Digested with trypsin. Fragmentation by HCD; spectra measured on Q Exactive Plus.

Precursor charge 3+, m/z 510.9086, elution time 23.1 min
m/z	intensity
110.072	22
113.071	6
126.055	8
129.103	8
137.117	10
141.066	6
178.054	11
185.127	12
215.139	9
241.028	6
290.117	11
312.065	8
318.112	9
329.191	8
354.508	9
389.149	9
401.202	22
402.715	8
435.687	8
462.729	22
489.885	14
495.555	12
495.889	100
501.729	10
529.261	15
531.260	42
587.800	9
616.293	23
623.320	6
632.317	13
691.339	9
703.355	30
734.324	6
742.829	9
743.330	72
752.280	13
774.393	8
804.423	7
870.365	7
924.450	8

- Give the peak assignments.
  185.127  y1 +R[+10.0083]
401.202  y3 +SE
529.261  y4 +Q
616.293  y5 +S
924.450  y8 +GDK[+8.0142]
462.729  y8^2+
531.260  y9^2+ +H
587.800  y10^2+ +I
623.320  y11^2+ +A
501.729  b9^2+
110.072  imm H

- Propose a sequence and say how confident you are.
  C[+125.0477]GAIHGDK[+8.0142]SQSER[+10.0083] 99%

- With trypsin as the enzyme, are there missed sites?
  No.

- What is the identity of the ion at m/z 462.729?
  It is y8^2+ at m/z 462.729: the last 8 residues (GDKSQSER), charge 2+.